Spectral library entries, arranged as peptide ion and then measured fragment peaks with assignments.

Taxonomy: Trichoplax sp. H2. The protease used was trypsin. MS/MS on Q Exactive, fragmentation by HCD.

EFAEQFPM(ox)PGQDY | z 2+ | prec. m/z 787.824
<peaks>
119.29 / 42
120.08 / 412 <F immonium>
129.10 / 64
130.09 / 53
136.07 / 227 <Y immonium>
141.10 / 60
147.11 / 63
155.08 / 52 <internal PG>
159.09 / 356
172.11 / 76
182.08 / 91 <y1>
186.09 / 49 <internal GQ>
193.10 / 48
201.09 / 289 <internal AE>
212.10 / 50
213.09 / 49
228.13 / 49
233.16 / 357
240.10 / 65 <internal EQ-H2O>
245.10 / 293 <internal PM(ox)>
249.12 / 91 <a2>
258.11 / 72 <internal EQ>
261.16 / 52
277.12 / 99 <b2>
283.14 / 327 <internal PGQ>
297.11 / 114 <y2>
302.15 / 50
320.16 / 92 <a3>
329.15 / 194 <internal AEQ>
330.14 / 192 <b3-H2O>
371.85 / 49
398.17 / 408 <internal PGQD>
408.14 / 59 <y3-NH3>
459.19 / 81 <b4-H2O>
477.21 / 66 <b4>
562.21 / 72 <y5-NH3>
579.24 / 999 <y5>
605.26 / 75 <b5>
642.26 / 64 <internal PM(ox)PGQD>
660.39 / 45
662.28 / 50 <y6-CH4SO>
673.85 / 49
752.32 / 75 <b6>
756.39 / 51
759.32 / 67 <y7-CH4SO>
823.32 / 186 <y7>
898.44 / 66
970.41 / 65 <y8>
1128.45 / 68
1314.54 / 61
1478.93 / 64
</peaks>
Estimated confidence: almost certain

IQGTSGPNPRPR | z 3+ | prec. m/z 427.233
<peaks>
96.75 / 132
96.76 / 65
101.07 / 55 <Q immonium>
110.07 / 283
120.08 / 53
129.10 / 317
130.09 / 64
131.12 / 273
136.08 / 68
147.11 / 91
166.06 / 172
171.15 / 194
175.12 / 154 <y1>
185.12 / 232
192.40 / 39
203.13 / 179
208.10 / 73
223.15 / 39
225.12 / 51 <b2-NH3>
234.12 / 45
242.15 / 70 <b2>
246.18 / 55
249.98 / 44
251.15 / 86
263.17 / 43 <y4 2+>
272.17 / 90 <y2>
359.17 / 36
360.20 / 41 <y6-NH3 2+>
368.53 / 37
368.71 / 123 <y6 2+>
370.20 / 307
371.86 / 48
383.54 / 209
397.22 / 56 <y7 2+>
440.74 / 190 <y8 2+>
491.26 / 83 <y9 2+>
510.77 / 65 <y10-H2O 2+>
519.77 / 999 <y10 2+>
531.30 / 43
575.29 / 185 <y11-NH3 2+>
583.80 / 143 <y11 2+>
602.34 / 167
655.34 / 73
878.30 / 40
</peaks>
Estimated confidence: almost certain

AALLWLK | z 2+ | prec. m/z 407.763
<peaks>
62.02 / 367
70.07 / 41
72.08 / 72
73.57 / 31
77.25 / 36
84.08 / 60 <K-NH3 immonium>
86.10 / 999 <L/I immonium>
96.76 / 245
115.09 / 352 <a2>
120.08 / 61
129.10 / 111 <y1-H2O>
130.09 / 38 <y1-NH3>
143.08 / 173 <b2>
147.11 / 68 <y1>
159.09 / 35 <W immonium>
179.70 / 37
187.14 / 43
192.97 / 34
194.58 / 32
199.18 / 215 <internal LL-CO>
213.36 / 39
215.28 / 32
227.17 / 54 <internal LL>
229.12 / 49
248.57 / 38
260.20 / 40 <y2>
285.94 / 33
413.19 / 33
413.25 / 52 <internal LLW>
446.28 / 50 <y3>
559.36 / 46 <y4>
</peaks>
Estimated confidence: almost certain

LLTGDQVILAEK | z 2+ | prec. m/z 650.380
<peaks>
96.75 / 246
96.76 / 170
101.06 / 50
101.07 / 92 <Q immonium>
102.06 / 57 <E immonium>
110.07 / 90
118.20 / 45
120.08 / 819
129.10 / 393 <y1-H2O>
130.09 / 195 <y1-NH3>
136.08 / 312
143.55 / 46
147.11 / 329 <y1>
173.13 / 94
175.12 / 105
183.80 / 60
187.14 / 62
189.94 / 48
199.18 / 999 <a2>
201.12 / 398
215.14 / 213
217.08 / 103
227.18 / 479 <b2>
234.14 / 80
235.11 / 57
243.13 / 114
261.97 / 216
276.15 / 54 <y2>
283.14 / 59
333.01 / 213
347.19 / 62 <y3>
359.03 / 53
364.16 / 214
440.77 / 50
457.18 / 51
460.28 / 99 <y4>
462.25 / 52
573.36 / 103 <y5>
681.34 / 53
804.73 / 54
915.52 / 90 <y8>
972.52 / 90 <y9>
1073.58 / 277 <y10>
1190.56 / 68
</peaks>
Estimated confidence: almost certain

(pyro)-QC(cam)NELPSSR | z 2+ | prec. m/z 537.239
<peaks>
84.04 / 296 <a1>
84.08 / 314
86.10 / 964 <L/I immonium>
87.06 / 152 <N immonium>
88.04 / 72
96.76 / 74
101.07 / 65 <Q immonium>
102.06 / 327 <E immonium>
116.02 / 89
127.05 / 341
129.07 / 205
129.10 / 394
130.09 / 240
133.04 / 262 <C(cam) immonium>
136.08 / 287
147.11 / 474
149.04 / 141
155.04 / 284
169.13 / 321
171.11 / 280
172.07 / 365
173.13 / 379
175.12 / 385 <y1>
181.10 / 172
198.09 / 63
199.11 / 286
199.18 / 73
201.12 / 179
217.14 / 429
226.08 / 190
229.12 / 62
230.11 / 77
244.09 / 304
246.18 / 381
281.05 / 161
295.10 / 161
299.06 / 281
327.17 / 208
335.13 / 58
386.11 / 207 <b3>
416.04 / 173
428.22 / 55 <y4-H2O>
446.24 / 999 <y4>
450.18 / 66
450.75 / 61
451.26 / 583
482.22 / 217
493.26 / 66
515.15 / 133 <b4>
519.27 / 75
559.32 / 200 <y5>
594.23 / 281
603.33 / 155
604.34 / 213
656.33 / 81
674.35 / 160
682.76 / 69
702.40 / 190
703.40 / 285
754.26 / 68
803.44 / 67
804.45 / 257
814.45 / 61
901.50 / 153
</peaks>
Estimated confidence: highly likely